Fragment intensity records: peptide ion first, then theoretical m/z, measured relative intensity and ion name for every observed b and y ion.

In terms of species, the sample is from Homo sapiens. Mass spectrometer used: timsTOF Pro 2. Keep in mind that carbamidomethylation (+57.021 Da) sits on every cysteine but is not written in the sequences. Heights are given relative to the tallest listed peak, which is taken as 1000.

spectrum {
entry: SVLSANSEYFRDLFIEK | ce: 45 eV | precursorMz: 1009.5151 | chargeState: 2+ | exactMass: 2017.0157
      M/Z       int annotation
  276.155       803        y2
  387.224       891        b4
  389.239      1000        y3
  649.392       635        y5
 1067.588       686        y8
 1482.722       540       b13
 1560.769        66       y12
}

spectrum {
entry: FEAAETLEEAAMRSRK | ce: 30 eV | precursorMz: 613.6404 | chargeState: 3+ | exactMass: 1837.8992
      M/Z       int annotation
  277.118       266        b2
  348.155       224        b3
  419.193        94        b4
  539.277       130     y9 2+
  548.235       106        b5
  595.819        23    y10 2+
  646.343       149    y11 2+
  710.864       417    y12 2+
  746.383       148    y13 2+
  762.367        58        b7
  781.901      1000    y14 2+
  846.423       181    y15 2+
  846.904       160    b15 2+
}

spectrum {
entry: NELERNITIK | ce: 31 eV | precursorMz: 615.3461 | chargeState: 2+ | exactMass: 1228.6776
      M/Z       int annotation
  244.093       464        b2
  260.197       681        y2
  357.177       522        b3
  361.245       617        y3
  474.329       142        y4
  588.372       278        y5
  642.321       210        b5
  744.473       508        y6
  756.363       417        b6
  869.448       746        b7
  873.515       444        y7
  970.495      1000        b8
  986.599       458        y8
 1083.579       553        b9
 1115.642       142        y9
}

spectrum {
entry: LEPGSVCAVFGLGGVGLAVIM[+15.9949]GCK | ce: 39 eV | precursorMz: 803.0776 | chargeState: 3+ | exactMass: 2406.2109
      M/Z       int annotation
  243.134       848        b2
  364.165      1000        y3
  511.200       435        y4
  624.284       455        y5
  723.353       427        y6
  794.390       793        y7
  797.428       648    y16 2+
  964.495       483        y9
 1117.535       648       b11
 1120.585       538       y11
 1230.619       131       b12
 1347.712       503       y14
}

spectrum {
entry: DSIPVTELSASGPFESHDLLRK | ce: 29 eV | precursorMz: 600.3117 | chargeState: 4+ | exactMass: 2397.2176
      M/Z       int annotation
  303.214       315        y2
  316.150       382        b3
  416.298       430        y3
  512.271       200        b5
  529.382       367        y4
  572.809       552     y9 2+
  613.319       278        b6
  621.336       878    y10 2+
  649.846      1000    y11 2+
  693.362       633    y12 2+
  728.881       544    y13 2+
  742.362       355        b7
  772.397       352    y14 2+
  781.468       370        y6
  828.939       233    y15 2+
  855.446       204        b8
  868.500       130        y7
  893.460       526    y16 2+
  943.984       152    y17 2+
  993.518       378    y18 2+
 1100.547       270       b11
 1144.611       189        y9
 1298.685       211       y11
 1543.786       256       y14
}

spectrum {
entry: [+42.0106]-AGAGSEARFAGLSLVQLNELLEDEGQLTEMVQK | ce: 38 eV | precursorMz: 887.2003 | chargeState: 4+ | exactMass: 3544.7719
      M/Z       int annotation
  275.171       556        y2
  368.189       846     y6 2+
  374.240       729        y3
  480.730       580    b10 2+
  505.280       531        y4
  509.241       821    b11 2+
  515.210       444        b6
  517.271       704     y9 2+
  565.783       784    b12 2+
  581.792       525    y10 2+
  586.247       778        b7
  609.299       698    b13 2+
  634.323       685        y5
  639.306       685    y11 2+
  665.841       821    b14 2+
  703.827       667    y12 2+
  715.375       488    b15 2+
  735.371      1000        y6
  742.348       636        b8
  760.369       537    y13 2+
  779.405       611    b16 2+
  835.947       494    b17 2+
  848.455       407        y7
  881.432       790    y15 2+
  889.416       364        b9
  892.968       679    b18 2+
  957.489       969    b19 2+
  960.453       734       b10
  976.513       685        y8
  994.996       389    y17 2+
 1014.031       605    b20 2+
 1017.475       451       b11
 1033.535       704        y9
 1059.025       932    y18 2+
 1070.573       346    b21 2+
 1130.559       278       b12
 1162.577       414       y10
 1208.617       179    y21 2+
 1217.591       642       b13
 1277.604       265       y11
 1330.675       130       b14
 1406.647       389       y12
 1429.743       247       b15
 1519.731       198       y13
 1670.886       271       b17
}

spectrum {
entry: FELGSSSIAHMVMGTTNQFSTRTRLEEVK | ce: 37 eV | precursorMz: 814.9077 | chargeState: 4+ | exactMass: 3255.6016
      M/Z       int annotation
  277.118      1000        b2
  390.202       307        b3
  447.224       230        b4
  580.774       411    b11 2+
  621.288       256        b6
  804.429       427    y13 2+
  821.404       288        b8
  874.499       317        y7
  892.441       214        b9
  933.987       301    y16 2+
  999.507       285    y17 2+
 1029.500       395       b10
 1049.042       162    y18 2+
 1114.562       168    y19 2+
}